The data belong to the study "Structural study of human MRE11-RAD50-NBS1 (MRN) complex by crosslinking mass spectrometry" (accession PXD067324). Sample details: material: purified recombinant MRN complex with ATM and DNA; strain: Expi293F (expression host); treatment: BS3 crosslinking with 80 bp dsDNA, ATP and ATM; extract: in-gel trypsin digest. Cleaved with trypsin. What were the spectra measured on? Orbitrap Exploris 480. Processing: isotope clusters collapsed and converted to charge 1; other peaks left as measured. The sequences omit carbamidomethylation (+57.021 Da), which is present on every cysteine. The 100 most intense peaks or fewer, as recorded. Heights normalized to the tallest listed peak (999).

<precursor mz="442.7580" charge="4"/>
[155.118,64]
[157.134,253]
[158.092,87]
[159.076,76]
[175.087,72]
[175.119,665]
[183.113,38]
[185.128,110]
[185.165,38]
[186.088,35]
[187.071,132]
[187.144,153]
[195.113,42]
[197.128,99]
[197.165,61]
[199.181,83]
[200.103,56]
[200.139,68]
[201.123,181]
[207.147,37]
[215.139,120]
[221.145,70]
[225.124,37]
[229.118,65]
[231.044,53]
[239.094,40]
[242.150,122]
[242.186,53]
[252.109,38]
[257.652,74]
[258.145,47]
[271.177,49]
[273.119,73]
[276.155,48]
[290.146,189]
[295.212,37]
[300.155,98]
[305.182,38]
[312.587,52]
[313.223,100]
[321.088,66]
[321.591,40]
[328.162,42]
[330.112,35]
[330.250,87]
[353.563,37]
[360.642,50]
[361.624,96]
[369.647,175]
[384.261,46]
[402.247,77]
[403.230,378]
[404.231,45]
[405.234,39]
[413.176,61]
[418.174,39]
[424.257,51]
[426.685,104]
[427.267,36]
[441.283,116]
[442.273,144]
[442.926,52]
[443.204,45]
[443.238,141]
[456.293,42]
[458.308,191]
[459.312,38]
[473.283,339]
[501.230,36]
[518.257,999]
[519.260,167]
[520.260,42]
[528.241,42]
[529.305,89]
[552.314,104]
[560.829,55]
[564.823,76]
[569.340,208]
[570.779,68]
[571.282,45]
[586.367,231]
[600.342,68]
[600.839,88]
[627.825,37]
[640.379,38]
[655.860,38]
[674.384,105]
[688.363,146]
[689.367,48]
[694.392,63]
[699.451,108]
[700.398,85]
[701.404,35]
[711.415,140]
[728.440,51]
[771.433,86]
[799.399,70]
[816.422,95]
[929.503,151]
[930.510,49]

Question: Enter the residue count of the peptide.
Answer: Peptide length = 16 residues.

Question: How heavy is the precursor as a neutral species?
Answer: Neutral mass = 4 × (m/z − 1.00728) = 1767.003 Da.

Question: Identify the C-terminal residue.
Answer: Residue: arginine (R).

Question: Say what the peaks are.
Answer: 518.257 is y4; 175.119 is y1; 403.230 is y3; 157.134 is internal IA-CO; 569.340 is b5; 290.146 is y2; 201.123 is internal ID-CO; 519.260 is y4 iso1; 929.503 is y8; 688.363 is y6; 711.415 is b7; 242.150 is internal LQ; 441.283 is internal AKLQ; 185.128 is internal IA; 552.314 is b5-NH3; 313.223 is b3; 816.422 is y7; 529.305 is y9 2+; 600.839 is y11 2+ iso1; 158.092 is y1-NH3; 564.823 is y10 2+; 273.119 is y2-NH3; 799.399 is y7-NH3; 221.145 is b4 2+; 200.139 is internal AK; 600.342 is y11 2+; 229.118 is internal ID; 694.392 is b7-NH3; 200.103 is internal AQ; 560.829 is b11-NH3 2+; 242.186 is b2; 424.257 is b4-NH3; 930.510 is y8 iso1; 271.177 is internal AAK; 689.367 is y6 iso1; 384.261 is internal AAKL; 404.231 is y3 iso1; 328.162 is internal AQQ; 520.260 is y4 iso2; 640.379 is b6; 655.860 is y12-NH3 2+; 295.212 is b3-H2O; 427.267 is internal KLQG; 501.230 is y4-NH3; 186.088 is internal QG

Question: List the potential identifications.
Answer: {"KIAQQAAKLQGIDLDR": "secure, 99%"}

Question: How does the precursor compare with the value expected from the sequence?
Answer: With a calculated m/z of 442.7573, the error comes to +1.5 ppm.

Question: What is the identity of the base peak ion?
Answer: That peak, m/z 518.257, is y4: the last 4 residues (DLDR), charge 1+.

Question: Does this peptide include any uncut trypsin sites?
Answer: 2 found, after K1 and K8.

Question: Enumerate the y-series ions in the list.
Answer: y1, y2, y3, y4, y6, y7, y8, y9, y10 and y11.